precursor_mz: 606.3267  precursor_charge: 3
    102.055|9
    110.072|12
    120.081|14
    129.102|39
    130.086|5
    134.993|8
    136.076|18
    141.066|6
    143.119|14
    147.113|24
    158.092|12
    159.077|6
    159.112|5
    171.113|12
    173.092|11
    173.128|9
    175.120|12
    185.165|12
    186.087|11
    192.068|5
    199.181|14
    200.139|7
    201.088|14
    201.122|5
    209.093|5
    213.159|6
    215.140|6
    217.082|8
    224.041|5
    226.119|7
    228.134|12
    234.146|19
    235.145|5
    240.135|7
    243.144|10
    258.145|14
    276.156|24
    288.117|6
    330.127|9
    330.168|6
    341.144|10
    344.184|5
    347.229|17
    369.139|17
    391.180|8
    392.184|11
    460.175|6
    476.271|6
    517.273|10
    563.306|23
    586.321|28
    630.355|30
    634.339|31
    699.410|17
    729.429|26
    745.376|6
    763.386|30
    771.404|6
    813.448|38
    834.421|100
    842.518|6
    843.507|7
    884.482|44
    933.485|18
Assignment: NKTELINAVAEASELSK
Match confidence: firm
Molecular formula: C77H133N21O29; Precursor error: +0.3 ppm; Matched intensity: 66%; Protein: DNA-binding protein HU 1 (hbs, P08821); Residues: 2-18; Organism: Bacillus subtilis; Order not shown by the fragments: N1-K2, T3-L5
Annotation: {"102.06": "imm(E)", "129.10": "y1-H2O", "130.09": "y1-NH3", "141.07": "int(AS-H2O)", "143.12": "int(AV-CO)", "147.11": "y1", "158.09": "int(NA-CO)", "159.08": "int(AS)", "171.11": "int(AV)", "173.09": "int(AE-CO)", "173.13": "int(LS-CO)", "186.09": "int(NA)", "200.14": "int(IN-CO)", "201.09": "int(AE)", "201.12": "int(LS)", "217.08": "int(SE)", "226.12": "b2-NH3", "228.13": "int(IN)", "234.15": "y2", "243.14": "b2", "288.12": "int(EAS)", "330.17": "int(SEL)", "344.18": "int(TEL)", "347.23": "y3", "476.27": "y4", "563.31": "y5", "586.32": "b5", "634.34": "y6", "699.41": "b6", "745.38": "y7-H2O", "763.39": "y7", "813.45": "b7", "834.42": "y8", "884.48": "b8", "933.49": "y9"}

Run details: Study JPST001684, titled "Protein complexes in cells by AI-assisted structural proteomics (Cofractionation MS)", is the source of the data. Organism: Bacillus subtilis subsp. subtilis str. 168. The sample: strain: 168. The digest was prepared with trypsin. The experiment used Q Exactive as its mass spectrometer.